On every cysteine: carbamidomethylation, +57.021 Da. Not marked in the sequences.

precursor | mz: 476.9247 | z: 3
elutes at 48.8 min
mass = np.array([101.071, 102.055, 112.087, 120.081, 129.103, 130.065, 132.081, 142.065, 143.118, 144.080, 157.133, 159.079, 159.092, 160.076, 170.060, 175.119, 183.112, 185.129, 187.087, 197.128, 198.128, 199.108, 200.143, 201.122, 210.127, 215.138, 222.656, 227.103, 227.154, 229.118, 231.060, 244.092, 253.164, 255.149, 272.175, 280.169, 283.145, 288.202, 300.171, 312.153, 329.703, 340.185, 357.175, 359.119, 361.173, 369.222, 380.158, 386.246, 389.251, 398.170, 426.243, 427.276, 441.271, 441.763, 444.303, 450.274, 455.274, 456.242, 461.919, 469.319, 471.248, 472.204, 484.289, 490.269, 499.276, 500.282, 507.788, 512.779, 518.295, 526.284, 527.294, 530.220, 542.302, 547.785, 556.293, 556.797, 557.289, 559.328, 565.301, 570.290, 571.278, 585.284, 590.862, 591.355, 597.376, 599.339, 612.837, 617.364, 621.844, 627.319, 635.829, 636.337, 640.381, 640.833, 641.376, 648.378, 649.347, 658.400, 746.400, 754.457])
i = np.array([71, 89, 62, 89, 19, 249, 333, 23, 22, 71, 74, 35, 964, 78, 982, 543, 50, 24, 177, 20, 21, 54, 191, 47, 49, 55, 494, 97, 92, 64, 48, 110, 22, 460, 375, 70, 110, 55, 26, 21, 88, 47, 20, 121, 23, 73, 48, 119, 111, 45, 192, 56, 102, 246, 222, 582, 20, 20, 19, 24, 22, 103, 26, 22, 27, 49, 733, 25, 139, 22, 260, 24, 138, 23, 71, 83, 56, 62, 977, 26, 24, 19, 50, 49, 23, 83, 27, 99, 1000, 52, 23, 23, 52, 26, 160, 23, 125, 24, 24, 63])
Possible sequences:
#1 WLDDQLVDLRR [0.99]
Formula: C63H101N19O19
Precursor error: +0.1 ppm
Explained intensity: 59%
Backbone bonds with an ion: 9 of 10
Protein's organism: Frankia alni
Measured neutral mass: 1427.752 Da
Peaks accounted for:
y10++	621.84
y9++	565.30
Imm-W	159.09
y8++	507.79
y7++	450.27
y1	175.12
y3++	222.66
a2	272.18
y7-NH3++	441.76
y3	444.30
y5-NH3	641.38
y4-NH3	542.30
int DDQ	359.12
y6++	386.25
int DQ	244.09
int LDDQ	472.20
y7-H2O++	441.27
y5++	329.70
y9-H2O++ iso1	556.80
Imm-Q	101.07
y9-H2O++	556.29
y4++	280.17
int LD	229.12
y6-NH3	754.46
Imm-R-NH3	112.09
y4	559.33
y3-NH3	427.28
int DD	231.06
int LD-CO	201.12
y8-NH3++	499.28
y10-H2O++	612.84
b2	300.17
int VDLR	484.29
y5	658.40
b4	530.22
p-NH3+++	471.25
int DQL	357.18
int DQLV	456.24

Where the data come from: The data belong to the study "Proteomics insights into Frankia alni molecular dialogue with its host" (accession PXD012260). The sample was sourced from Frankia alni ACN14a. The sample: strain: ACN14a. The digest was prepared with trypsin. Measured on Q Exactive.